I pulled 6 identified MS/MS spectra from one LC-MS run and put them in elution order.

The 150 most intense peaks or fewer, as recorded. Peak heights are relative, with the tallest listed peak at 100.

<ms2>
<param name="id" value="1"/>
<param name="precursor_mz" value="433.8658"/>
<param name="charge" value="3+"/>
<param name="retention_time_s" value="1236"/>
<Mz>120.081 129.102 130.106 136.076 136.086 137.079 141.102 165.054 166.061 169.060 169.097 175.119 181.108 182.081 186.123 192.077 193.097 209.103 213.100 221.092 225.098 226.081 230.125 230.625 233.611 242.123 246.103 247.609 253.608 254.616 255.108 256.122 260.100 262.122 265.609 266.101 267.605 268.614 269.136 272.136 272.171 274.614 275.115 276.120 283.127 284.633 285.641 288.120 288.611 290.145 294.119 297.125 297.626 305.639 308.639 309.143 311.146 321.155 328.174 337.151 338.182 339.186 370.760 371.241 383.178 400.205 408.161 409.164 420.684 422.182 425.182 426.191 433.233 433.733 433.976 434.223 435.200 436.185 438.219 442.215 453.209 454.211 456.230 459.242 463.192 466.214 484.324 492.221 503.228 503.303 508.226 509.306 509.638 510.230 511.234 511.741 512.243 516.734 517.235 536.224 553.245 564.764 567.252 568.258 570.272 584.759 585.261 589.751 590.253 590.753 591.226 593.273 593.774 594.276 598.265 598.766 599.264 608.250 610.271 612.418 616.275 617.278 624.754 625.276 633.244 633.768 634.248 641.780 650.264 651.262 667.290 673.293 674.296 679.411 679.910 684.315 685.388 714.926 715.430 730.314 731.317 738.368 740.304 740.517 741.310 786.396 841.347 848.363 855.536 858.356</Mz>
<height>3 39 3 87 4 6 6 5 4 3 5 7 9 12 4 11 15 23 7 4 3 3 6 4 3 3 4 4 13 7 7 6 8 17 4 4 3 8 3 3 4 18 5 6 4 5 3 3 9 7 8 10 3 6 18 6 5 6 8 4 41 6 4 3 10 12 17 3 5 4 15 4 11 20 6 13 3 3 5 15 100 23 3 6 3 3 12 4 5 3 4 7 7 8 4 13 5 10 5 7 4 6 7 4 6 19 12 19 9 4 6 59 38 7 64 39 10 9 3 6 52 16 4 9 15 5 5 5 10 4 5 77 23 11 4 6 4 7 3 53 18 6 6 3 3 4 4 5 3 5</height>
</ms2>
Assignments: 182.081 y1, 338.182 y2, 453.209 y3, 616.275 y4, 308.639 y4^2, 673.293 y5, 337.151 y5^2, 730.314 y6, 564.764 y9^2, 593.273 y10^2, 328.174 b3, 442.215 b4, 570.272 b5, 285.641 b5^2, 684.315 b7, 321.155 y2-NH3, 435.200 y3-H2O, 436.185 y3-NH3, 598.265 y4-H2O, 841.347 y7-NH3, 420.684 y7-H2O^2, 584.759 y10-NH3^2, 311.146 b3-NH3, 213.100 b4-NH3^2, 553.245 b5-NH3, 610.271 b6-NH3, 305.639 b6-NH3^2, 667.290 b7-NH3, 193.097 int GY-CO, 221.092 int GY, 272.136 int DR, 456.230 int GRNQ, 492.221 int GYDR, 136.076 immonium Y, 137.079 immonium Y iso1, 309.143 y4^2 iso1, 339.186 y2 iso1, 454.211 y3 iso1, 585.261 y10-NH3^2 iso1, 593.774 y10^2 iso1, 594.276 y10^2 iso2, 599.264 y4-H2O iso1, 617.278 y4 iso1, 674.296 y5 iso1, 731.317 y6 iso1
Top candidate: NGRNQGGYDRY
Assignment confidence: firm, 99%

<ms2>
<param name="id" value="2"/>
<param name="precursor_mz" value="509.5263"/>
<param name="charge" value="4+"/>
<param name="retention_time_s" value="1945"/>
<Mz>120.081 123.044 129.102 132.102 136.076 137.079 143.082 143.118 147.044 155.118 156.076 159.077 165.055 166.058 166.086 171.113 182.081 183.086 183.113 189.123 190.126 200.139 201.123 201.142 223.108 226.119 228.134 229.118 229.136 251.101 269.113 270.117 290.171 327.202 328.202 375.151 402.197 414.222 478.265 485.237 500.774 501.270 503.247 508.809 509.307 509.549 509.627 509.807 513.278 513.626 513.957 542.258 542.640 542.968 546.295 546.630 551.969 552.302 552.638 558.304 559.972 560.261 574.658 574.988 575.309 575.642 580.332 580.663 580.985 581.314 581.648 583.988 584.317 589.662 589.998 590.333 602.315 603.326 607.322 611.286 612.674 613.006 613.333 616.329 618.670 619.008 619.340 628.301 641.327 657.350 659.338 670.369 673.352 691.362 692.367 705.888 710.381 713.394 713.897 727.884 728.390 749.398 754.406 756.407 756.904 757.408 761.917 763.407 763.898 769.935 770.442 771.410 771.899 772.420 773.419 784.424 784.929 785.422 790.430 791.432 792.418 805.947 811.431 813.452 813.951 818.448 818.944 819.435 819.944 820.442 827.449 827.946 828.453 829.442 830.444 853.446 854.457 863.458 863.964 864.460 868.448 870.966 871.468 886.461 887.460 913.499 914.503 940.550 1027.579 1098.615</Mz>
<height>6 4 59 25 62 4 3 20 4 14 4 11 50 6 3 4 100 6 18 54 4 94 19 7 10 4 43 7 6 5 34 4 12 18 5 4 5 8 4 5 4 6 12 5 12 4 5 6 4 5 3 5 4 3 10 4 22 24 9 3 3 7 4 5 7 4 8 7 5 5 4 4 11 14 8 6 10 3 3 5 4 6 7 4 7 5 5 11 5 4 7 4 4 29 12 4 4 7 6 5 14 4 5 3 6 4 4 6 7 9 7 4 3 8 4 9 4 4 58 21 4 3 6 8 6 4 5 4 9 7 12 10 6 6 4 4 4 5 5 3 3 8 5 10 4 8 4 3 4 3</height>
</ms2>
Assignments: 182.081 y1, 269.113 y2, 200.139 b2, 513.278 b6, 628.301 b7, 756.407 b8, 414.222 b9^2, 713.394 b15^2, 769.935 b16^2, 513.626 b16^3, 551.969 b17^3, 589.662 b18^3, 618.670 b19^3, 251.101 y2-H2O, 691.362 y6-H2O, 183.113 b2-NH3, 818.448 b17-H2O^2, 818.944 b17-NH3^2, 136.076 immonium Y, 137.079 immonium Y iso1, 183.086 y1 iso1, 201.142 b2 iso1, 270.117 y2 iso1, 513.957 b16^3 iso1, 552.302 b17^3 iso1, 552.638 b17^3 iso2, 589.998 b18^3 iso1, 590.333 b18^3 iso2, 619.008 b19^3 iso1, 619.340 b19^3 iso2, 692.367 y6-H2O iso1, 713.897 b15^2 iso1, 770.442 b16^2 iso1
Top candidate: KAAGGQDKAGKEKGVLDLSY
Assignment confidence: good, 90%
Probably co-isolated: NLVKDSATGL, charge 2, m/z 509.28; its peaks: 132.102 y1, 189.123 y2, 228.134 b2, 290.171 y3, 327.202 b3, 728.390 b7, 790.430 y8, 829.442 b8, 886.461 b9

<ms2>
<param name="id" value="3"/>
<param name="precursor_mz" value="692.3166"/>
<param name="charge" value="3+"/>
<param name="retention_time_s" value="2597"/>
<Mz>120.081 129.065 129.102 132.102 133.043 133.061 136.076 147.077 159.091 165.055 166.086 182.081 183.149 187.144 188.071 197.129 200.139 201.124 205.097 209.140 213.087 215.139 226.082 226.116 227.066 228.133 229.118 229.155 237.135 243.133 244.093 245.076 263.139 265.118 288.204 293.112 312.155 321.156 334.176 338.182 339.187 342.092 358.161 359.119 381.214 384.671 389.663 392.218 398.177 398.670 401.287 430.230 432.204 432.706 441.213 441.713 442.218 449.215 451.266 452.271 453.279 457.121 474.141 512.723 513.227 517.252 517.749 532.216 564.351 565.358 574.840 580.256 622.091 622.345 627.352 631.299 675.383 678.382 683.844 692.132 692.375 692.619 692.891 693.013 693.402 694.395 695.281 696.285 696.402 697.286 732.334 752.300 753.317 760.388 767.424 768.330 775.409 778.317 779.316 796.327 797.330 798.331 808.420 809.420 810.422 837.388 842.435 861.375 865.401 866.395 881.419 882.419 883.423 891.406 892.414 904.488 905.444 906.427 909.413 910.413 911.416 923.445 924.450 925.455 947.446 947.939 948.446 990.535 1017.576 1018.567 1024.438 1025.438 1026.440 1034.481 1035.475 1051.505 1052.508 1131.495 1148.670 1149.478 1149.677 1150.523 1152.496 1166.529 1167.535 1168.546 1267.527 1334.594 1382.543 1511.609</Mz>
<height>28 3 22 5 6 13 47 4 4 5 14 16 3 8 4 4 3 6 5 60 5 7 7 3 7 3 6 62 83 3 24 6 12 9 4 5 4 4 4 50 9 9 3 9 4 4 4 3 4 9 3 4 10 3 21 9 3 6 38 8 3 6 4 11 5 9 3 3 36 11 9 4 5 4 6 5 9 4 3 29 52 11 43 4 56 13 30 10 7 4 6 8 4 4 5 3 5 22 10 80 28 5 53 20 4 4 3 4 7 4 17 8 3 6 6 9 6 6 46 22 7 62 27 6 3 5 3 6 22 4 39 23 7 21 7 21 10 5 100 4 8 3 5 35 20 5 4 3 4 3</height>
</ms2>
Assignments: 182.081 y1, 338.182 y2, 451.266 y3, 564.351 y4, 808.420 y6, 923.445 y7, 1051.505 y8, 1166.529 y9, 293.112 b2, 449.215 b3, 580.256 b4, 695.281 b5, 796.327 b6, 398.670 b6^2, 909.413 b7, 1024.438 b8, 512.723 b8^2, 1152.496 b9, 1267.527 b10, 1382.543 b11, 321.156 y2-NH3, 675.383 y5-H2O, 906.427 y7-NH3, 1034.481 y8-NH3, 517.252 y8-H2O^2, 778.317 b6-H2O, 389.663 b6-H2O^2, 891.406 b7-H2O, 265.118 a2, 768.330 a6, 881.419 a7, 187.144 int TI-CO, 197.129 int TI-H2O, 201.124 int ID-CO, 215.139 int TI, 227.066 int DE-H2O, 229.118 int ID, 243.133 int EL, 244.093 int DQ, 245.076 int DE, 358.161 int DEL, 359.119 int DQD, 532.216 int ERMD, 136.076 immonium Y, 339.187 y2 iso1, 452.271 y3 iso1, 453.279 y3 iso2, 513.227 b8^2 iso1, 517.749 y8-H2O^2 iso1, 565.358 y4 iso1, 696.285 b5 iso1, 697.286 b5 iso2, 779.316 b6-H2O iso1, 797.330 b6 iso1, 798.331 b6 iso2, 809.420 y6 iso1, 810.422 y6 iso2, 882.419 a7 iso1, 883.423 a7 iso2, 892.414 b7-H2O iso1, 910.413 b7 iso1, 911.416 b7 iso2, 924.450 y7 iso1, 925.455 y7 iso2, 1025.438 b8 iso1, 1026.440 b8 iso2, 1035.475 y8-NH3 iso1, 1052.508 y8 iso1, 1167.535 y9 iso1, 1168.546 y9 iso2
Top candidate: YERMDTIDQDDELIRY
Assignment confidence: firm, 99%

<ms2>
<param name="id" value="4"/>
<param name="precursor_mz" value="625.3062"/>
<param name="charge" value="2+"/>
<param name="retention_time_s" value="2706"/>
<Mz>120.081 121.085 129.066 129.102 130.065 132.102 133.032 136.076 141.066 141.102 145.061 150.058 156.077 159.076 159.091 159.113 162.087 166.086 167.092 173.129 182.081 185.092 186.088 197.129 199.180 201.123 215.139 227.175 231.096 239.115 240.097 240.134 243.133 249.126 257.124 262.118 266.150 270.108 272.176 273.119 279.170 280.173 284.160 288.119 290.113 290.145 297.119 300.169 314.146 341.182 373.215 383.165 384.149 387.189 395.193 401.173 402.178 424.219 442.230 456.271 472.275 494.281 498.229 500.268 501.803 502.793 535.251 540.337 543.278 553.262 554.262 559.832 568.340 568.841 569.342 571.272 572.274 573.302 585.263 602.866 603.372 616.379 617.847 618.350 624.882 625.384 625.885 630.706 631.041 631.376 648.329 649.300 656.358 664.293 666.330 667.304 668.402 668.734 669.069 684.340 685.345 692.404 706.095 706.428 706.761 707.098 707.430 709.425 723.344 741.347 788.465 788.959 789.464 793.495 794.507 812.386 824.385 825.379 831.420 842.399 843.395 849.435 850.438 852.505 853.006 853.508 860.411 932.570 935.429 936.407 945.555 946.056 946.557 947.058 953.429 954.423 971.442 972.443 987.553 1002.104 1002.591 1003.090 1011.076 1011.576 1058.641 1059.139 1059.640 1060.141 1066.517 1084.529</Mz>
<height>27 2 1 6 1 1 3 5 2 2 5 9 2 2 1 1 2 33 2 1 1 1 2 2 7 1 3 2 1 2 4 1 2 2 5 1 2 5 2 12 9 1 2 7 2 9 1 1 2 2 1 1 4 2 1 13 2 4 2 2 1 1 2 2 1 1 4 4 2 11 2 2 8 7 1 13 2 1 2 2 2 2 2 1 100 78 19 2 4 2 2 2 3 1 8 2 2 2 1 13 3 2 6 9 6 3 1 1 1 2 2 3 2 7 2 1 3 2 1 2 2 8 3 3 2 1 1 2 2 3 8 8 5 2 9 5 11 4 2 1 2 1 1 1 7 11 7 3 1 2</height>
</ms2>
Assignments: 166.086 y1, 279.170 y2, 849.435 y8, 145.061 b2, 273.119 b3, 401.173 b4, 498.229 b5, 585.263 b6, 741.347 b8, 842.399 b9, 971.442 b10, 1084.529 b11, 831.420 y8-H2O, 383.165 b4-H2O, 384.149 b4-NH3, 667.304 b7-NH3, 723.344 b8-H2O, 824.385 b9-H2O, 953.429 b10-H2O, 1066.517 b11-H2O, 266.150 int PSV-H2O, 270.108 int GTE-H2O, 284.160 int PSV, 288.119 int GTE, 314.146 int GQQ, 341.182 int PSVG, 387.189 int VGTE, 442.230 int PSVGT, 571.272 int PSVGTE, 120.081 immonium F, 121.085 immonium F iso1, 167.092 y1 iso1, 280.173 y2 iso1, 402.178 b4 iso1, 572.274 int PSVGTE iso1, 843.395 b9 iso1, 850.438 y8 iso1, 972.443 b10 iso1
Top candidate: SGQQPSVGTEIF
Assignment confidence: firm, 99%

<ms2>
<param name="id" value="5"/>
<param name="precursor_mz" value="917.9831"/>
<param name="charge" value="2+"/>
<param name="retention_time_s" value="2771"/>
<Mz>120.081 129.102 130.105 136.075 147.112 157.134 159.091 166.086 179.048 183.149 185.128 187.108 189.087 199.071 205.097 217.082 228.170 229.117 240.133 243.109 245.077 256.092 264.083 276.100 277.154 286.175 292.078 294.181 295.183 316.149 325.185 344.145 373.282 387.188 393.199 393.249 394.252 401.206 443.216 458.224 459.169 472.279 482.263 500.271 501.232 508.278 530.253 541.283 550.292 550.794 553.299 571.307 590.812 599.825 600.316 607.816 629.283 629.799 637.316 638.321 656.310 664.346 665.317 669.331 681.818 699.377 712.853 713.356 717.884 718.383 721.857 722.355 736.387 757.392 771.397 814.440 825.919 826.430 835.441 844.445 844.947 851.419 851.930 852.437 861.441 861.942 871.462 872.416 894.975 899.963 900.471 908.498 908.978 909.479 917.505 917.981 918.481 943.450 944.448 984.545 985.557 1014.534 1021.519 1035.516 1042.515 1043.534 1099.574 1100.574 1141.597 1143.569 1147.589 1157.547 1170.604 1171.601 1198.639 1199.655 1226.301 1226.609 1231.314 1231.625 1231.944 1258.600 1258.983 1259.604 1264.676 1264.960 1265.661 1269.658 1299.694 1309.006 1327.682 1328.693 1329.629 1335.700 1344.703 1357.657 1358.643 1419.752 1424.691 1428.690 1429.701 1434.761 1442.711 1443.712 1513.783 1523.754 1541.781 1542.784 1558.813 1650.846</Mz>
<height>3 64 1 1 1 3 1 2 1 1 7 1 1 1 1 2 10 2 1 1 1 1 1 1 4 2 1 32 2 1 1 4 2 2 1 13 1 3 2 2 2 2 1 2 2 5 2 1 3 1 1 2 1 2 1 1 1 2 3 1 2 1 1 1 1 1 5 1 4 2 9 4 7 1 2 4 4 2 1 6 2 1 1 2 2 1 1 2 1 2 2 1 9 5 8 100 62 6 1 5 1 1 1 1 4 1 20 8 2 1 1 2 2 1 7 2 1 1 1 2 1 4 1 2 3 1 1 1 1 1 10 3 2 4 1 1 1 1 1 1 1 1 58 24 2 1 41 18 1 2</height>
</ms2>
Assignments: 166.086 y1, 294.181 y2, 393.249 y3, 508.278 y4, 637.316 y5, 736.387 y6, 851.419 y7, 1021.519 y9, 1335.700 y12, 1434.761 y13, 717.884 y13^2, 1650.846 y15, 825.919 y15^2, 861.441 y16^2, 185.128 b2, 286.175 b3, 401.206 b4, 500.271 b5, 571.307 b6, 814.440 b8, 871.462 b9, 984.545 b10, 1099.574 b11, 550.292 b11^2, 1198.639 b12, 599.825 b12^2, 1327.682 b13, 664.346 b13^2, 1442.711 b14, 721.857 b14^2, 1541.781 b15, 771.397 b15^2, 835.441 b16^2, 277.154 y2-NH3, 852.437 y16-H2O^2, 482.263 b5-H2O, 553.299 b6-H2O, 541.283 b11-H2O^2, 590.812 b12-H2O^2, 1424.691 b14-H2O, 712.853 b14-H2O^2, 1523.754 b15-H2O, 157.134 a2, 472.279 a5, 1299.694 a13, 1513.783 a15, 908.978 precursor-H2O^2, 917.981 precursor^2, 189.087 int TD-CO, 199.071 int TD-H2O, 217.082 int TD, 228.170 int VK, 229.117 int LD, 245.077 int ED, 316.149 int TDV, 344.145 int DVE, 387.188 int ATDV, 443.216 int VEDV, 459.169 int DVED, 120.081 immonium F, 295.183 y2 iso1, 394.252 y3 iso1, 550.794 b11^2 iso1, 638.321 y5 iso1, 713.356 b14-H2O^2 iso1, 718.383 y13^2 iso1, 722.355 b14^2 iso1, 861.942 y16^2 iso1, 909.479 precursor-H2O^2 iso1, 918.481 precursor^2 iso1, 985.557 b10 iso1, 1100.574 b11 iso1, 1328.693 b13 iso1, 1443.712 b14 iso1, 1542.784 b15 iso1
Top candidate: IATDVASRGLDVEDVKF
Assignment confidence: firm, 99%

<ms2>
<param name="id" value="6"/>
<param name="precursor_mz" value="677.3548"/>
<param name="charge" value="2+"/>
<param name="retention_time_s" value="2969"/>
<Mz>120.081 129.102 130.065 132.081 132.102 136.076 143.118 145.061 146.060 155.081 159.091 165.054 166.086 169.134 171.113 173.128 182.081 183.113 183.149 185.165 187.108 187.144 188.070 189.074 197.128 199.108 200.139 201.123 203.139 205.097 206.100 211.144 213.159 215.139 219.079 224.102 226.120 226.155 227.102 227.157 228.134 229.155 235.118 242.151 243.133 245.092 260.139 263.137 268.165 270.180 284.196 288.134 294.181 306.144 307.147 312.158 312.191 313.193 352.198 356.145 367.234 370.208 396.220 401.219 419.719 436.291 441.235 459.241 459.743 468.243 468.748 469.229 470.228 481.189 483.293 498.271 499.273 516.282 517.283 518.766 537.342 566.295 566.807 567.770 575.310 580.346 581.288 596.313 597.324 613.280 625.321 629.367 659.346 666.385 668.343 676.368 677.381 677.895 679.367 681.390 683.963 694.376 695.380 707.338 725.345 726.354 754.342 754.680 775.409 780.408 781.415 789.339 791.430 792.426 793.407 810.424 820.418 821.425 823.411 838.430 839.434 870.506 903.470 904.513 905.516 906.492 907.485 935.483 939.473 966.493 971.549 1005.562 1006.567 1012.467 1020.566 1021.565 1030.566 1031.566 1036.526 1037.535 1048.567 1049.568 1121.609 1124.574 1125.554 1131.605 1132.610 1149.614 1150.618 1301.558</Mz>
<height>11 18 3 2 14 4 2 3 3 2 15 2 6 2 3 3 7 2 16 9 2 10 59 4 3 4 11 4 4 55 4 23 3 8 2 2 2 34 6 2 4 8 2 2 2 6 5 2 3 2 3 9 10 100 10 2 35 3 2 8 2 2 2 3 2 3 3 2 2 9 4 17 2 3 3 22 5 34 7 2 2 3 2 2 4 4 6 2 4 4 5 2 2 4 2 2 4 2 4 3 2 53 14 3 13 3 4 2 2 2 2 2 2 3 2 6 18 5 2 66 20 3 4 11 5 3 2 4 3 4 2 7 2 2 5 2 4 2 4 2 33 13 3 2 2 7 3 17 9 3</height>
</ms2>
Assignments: 205.097 y1, 306.144 y2, 516.282 y4, 629.367 y5, 145.061 b2, 370.208 b4, 725.345 b7, 838.430 b8, 419.719 b8^2, 935.483 b9, 468.243 b9^2, 1048.567 b10, 1149.614 b11, 575.310 b11^2, 288.134 y2-H2O, 401.219 y3-H2O, 498.271 y4-H2O, 966.493 y8-H2O, 224.102 b3-H2O, 352.198 b4-H2O, 707.338 b7-H2O, 820.418 b8-H2O, 459.241 b9-H2O^2, 1030.566 b10-H2O, 1131.605 b11-H2O, 907.485 a9, 1020.566 a10, 183.149 int IP-CO, 187.144 int LT-CO, 197.128 int LT-H2O, 199.108 int PE-CO, 211.144 int IP, 215.139 int LT, 226.155 int PK, 227.102 int PE, 243.133 int EI, 294.181 int PLT-H2O, 312.191 int PLT, 356.145 int PEE, 469.229 int PEEI, 581.288 int PKPEE, 679.367 int PEEIPL, 694.376 int PKPEEI, 159.091 immonium W, 206.100 y1 iso1, 227.157 int PK iso1, 307.147 y2 iso1, 313.193 int PLT iso1, 459.743 b9-H2O^2 iso1, 468.748 b9^2 iso1, 470.228 int PEEI iso1, 499.273 y4-H2O iso1, 517.283 y4 iso1, 695.380 int PKPEEI iso1, 726.354 b7 iso1, 821.425 b8-H2O iso1, 839.434 b8 iso1, 1021.565 a10 iso1, 1031.566 b10-H2O iso1, 1049.568 b10 iso1, 1132.610 b11-H2O iso1, 1150.618 b11 iso1
Top candidate: GSPKPEEIPLTW
Assignment confidence: firm, 99%

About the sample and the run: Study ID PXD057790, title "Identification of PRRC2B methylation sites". Biological source: Homo sapiens. Digestion protease: chymotrypsin. Setup: Q Exactive, HCD.